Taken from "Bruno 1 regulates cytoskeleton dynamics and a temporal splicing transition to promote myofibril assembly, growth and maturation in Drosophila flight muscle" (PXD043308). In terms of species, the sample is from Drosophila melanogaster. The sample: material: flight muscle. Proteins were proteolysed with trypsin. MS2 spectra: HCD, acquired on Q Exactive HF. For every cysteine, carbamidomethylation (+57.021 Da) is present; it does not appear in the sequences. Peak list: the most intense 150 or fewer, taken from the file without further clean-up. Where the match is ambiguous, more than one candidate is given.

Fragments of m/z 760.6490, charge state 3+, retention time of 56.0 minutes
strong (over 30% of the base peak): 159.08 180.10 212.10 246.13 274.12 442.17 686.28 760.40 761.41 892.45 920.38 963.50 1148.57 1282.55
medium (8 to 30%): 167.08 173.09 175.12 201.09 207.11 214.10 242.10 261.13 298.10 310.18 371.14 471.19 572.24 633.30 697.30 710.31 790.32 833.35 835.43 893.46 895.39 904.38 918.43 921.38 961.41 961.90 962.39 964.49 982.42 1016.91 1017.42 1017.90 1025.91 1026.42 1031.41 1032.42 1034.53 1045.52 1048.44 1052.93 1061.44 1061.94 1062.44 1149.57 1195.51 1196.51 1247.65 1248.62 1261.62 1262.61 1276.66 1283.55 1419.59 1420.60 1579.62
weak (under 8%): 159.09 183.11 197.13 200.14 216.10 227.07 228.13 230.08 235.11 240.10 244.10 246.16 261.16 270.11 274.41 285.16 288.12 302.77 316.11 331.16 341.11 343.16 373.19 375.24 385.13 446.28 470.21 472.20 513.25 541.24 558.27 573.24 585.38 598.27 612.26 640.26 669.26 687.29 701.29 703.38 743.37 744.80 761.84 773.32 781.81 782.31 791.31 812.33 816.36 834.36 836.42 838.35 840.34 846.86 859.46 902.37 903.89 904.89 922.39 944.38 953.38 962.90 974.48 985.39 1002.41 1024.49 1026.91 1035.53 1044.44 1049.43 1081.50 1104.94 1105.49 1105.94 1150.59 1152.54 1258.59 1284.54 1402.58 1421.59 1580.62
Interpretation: no reliable match
Observed mass: 2278.925 Da